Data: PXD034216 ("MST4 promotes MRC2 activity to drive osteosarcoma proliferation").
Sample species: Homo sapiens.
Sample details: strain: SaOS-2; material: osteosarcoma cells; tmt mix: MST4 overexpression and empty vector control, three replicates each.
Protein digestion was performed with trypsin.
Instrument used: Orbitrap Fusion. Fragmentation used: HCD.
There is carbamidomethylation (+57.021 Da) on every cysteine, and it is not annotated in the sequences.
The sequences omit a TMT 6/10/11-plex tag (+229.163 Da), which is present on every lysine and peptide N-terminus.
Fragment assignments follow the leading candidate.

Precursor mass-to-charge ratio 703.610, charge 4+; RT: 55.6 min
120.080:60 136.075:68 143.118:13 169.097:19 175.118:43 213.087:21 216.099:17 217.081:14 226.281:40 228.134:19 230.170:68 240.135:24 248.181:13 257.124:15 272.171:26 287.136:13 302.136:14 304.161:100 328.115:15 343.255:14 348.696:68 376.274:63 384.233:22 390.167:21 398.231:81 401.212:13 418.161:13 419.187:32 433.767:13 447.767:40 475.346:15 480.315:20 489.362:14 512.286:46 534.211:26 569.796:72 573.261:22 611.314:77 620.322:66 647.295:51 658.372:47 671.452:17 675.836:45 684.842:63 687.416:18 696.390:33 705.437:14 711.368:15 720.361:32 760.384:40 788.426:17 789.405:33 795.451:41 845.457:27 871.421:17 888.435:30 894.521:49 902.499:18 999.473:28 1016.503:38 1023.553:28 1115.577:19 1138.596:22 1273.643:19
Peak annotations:
y1: 175.118
y2: 304.161
y3: 419.187
y4: 534.211
y5: 647.295
y6: 760.384
y7: 888.435
y8: 1016.503
y9: 1115.577
y11: 1273.643
b1: 343.255
b2: 480.315
b4: 696.390
b4 2+: 348.696
b5: 795.451
b5 2+: 398.231
b6: 894.521
b6 2+: 447.767
b7: 1023.553
b7 2+: 512.286
b8: 1138.596
b8 2+: 569.796
b9 2+: 620.322
b10 2+: 684.842
b11 2+: 720.361
y2-NH3: 287.136
y7-NH3: 871.421
y8-NH3: 999.473
b9-H2O 2+: 611.314
b10-H2O 2+: 675.836
b11-H2O 2+: 711.368
int. SE: 217.081
int. VQ: 228.134
int. QQ: 257.124
tag ion: 230.170
Call: IHSEVVEDTEAVSAVQQLLDDER
How sure: confident, 99%
Taxon: Homo sapiens | Measured neutral mass: 2810.411 Da | Residues whose order the peaks leave open: S3-E4, S13-A14